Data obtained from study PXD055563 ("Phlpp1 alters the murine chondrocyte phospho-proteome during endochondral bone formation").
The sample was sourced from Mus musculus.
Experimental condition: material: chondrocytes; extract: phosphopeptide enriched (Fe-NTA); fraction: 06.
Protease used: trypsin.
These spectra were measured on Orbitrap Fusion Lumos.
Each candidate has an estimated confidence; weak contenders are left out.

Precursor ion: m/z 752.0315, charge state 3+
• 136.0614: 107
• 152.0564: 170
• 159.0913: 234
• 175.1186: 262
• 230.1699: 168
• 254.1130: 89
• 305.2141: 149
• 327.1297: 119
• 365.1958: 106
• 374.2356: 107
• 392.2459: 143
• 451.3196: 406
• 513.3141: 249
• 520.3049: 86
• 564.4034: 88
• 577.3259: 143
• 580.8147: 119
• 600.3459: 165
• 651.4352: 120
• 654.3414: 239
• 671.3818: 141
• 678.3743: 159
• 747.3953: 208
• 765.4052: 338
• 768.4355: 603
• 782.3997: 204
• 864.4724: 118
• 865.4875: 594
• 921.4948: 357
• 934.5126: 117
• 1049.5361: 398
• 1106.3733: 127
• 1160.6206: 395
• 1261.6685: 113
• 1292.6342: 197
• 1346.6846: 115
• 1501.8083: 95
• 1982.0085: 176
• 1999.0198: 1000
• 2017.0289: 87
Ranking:
1) (tmtpro)-SAGGTSVGWDS(ph)PPASPLQR | 99%
PTMs: a TMTpro tag on the N-terminus and phosphorylation on S11; Calculated monoisotopic mass: 2253.0752 Da; Error: -1.1 ppm; Explained intensity: 55%; Cleavages seen: 13 of 18; From protein: Alpha-1-syntrophin (Snta1, Q61234); Protein positions: 173-191; Measured neutral mass: 2253.073 Da; Residues whose order the peaks leave open: A2-G3, W9-S11, P16-Q18
Peak annotations: {"159.0913": "immonium W", "175.1186": "y1", "305.2141": "intact tag", "392.2459": "b1", "513.3141": "y4", "520.3049": "b3", "577.3259": "b4", "600.3459": "y5", "671.3818": "y6", "678.3743": "b5", "747.3953": "b6-H2O", "765.4052": "b6", "768.4355": "y7", "864.4724": "b7", "865.4875": "y8", "921.4948": "b8", "934.5126": "y9-H3PO4", "1049.5361": "y10-H3PO4", "1292.6342": "y12-H3PO4", "1982.0085": "b18-H3PO4"}